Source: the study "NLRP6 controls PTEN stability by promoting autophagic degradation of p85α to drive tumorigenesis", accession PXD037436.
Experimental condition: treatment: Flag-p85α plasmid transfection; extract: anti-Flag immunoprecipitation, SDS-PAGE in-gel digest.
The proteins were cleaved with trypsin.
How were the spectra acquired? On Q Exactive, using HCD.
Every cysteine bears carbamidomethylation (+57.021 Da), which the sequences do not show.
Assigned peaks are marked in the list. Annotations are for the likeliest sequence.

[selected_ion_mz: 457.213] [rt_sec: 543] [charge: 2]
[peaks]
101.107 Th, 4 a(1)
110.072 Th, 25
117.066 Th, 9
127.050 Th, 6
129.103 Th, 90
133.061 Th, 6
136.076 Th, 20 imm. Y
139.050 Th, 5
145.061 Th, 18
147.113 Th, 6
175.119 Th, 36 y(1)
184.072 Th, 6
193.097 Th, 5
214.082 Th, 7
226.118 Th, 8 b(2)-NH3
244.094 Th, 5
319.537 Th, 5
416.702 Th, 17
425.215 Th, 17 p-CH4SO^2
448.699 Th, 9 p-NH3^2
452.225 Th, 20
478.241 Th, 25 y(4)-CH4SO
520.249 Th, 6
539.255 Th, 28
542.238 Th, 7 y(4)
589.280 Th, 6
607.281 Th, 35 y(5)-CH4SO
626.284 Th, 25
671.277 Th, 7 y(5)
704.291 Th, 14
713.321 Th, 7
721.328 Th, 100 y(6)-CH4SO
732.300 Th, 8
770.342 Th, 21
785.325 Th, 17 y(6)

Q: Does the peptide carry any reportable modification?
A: Yes. The peptide carries the following: oxidation on M6.

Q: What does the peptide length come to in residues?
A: Number of residues: 7.

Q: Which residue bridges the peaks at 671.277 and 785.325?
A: A residue mass of 114.043, that of asparagine (N), matches the observed gap of 114.048.

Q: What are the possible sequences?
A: KNEGYM(ox)R - 0.99

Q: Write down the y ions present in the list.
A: y1, y4, y5 and y6.